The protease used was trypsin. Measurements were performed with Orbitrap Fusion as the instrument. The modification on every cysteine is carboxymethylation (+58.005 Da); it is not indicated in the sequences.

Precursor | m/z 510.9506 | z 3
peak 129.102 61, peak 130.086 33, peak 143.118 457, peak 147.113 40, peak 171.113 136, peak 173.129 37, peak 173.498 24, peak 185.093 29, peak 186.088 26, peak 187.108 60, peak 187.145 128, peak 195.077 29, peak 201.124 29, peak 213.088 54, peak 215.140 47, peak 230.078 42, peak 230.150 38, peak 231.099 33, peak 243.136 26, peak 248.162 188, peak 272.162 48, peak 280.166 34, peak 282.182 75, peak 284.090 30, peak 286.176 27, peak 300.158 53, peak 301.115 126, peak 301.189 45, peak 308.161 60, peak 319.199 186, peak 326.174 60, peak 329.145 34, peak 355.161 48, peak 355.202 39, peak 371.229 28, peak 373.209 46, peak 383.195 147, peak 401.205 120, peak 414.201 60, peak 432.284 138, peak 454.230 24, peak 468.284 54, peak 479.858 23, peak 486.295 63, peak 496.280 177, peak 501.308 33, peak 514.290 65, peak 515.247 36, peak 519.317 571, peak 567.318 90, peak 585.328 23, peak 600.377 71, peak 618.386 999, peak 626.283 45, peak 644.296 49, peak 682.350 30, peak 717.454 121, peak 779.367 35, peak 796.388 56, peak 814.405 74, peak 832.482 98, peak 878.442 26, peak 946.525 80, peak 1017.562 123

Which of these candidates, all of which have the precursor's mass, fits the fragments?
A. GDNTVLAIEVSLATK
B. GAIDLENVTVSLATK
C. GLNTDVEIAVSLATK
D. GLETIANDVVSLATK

Pick D, GLETIANDVVSLATK. Count the b and y ions that match: 6 for A, 6 for B, 7 for C and 16 for D.

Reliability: 0.99
Peak identities: y1 = 147.113, y2 = 248.162, y3 = 319.199, y4 = 432.284, y5 = 519.317, y6 = 618.386, y7 = 717.454, y8 = 832.482, y9 = 946.525, y10 = 1017.562, b2 = 171.113, b3 = 300.158, b4 = 401.205, b5 = 514.290, b6 = 585.328, b8 = 814.405, y1-H2O = 129.102, y1-NH3 = 130.086, y2-H2O = 230.150, y3-H2O = 301.189, y5-H2O = 501.308, y6-H2O = 600.377, b4-H2O = 383.195, b5-H2O = 496.280, b6-H2O = 567.318, b7-NH3 = 682.350, b8-H2O = 796.388, a2 = 143.118, a3 = 272.162, a4 = 373.209, a5 = 486.295, int(SL-CO) = 173.129, int(AN) = 186.088, int(VS) = 187.108, int(TI-CO) = 187.145, int(SL) = 201.124, int(ET-H2O) = 213.088, int(TI) = 215.140, int(ND) = 230.078, int(ET) = 231.099, int(LE) = 243.136, int(TIA) = 286.176, int(AND) = 301.115, int(NDV) = 329.145, int(VSLA) = 371.229, int(IAND) = 414.201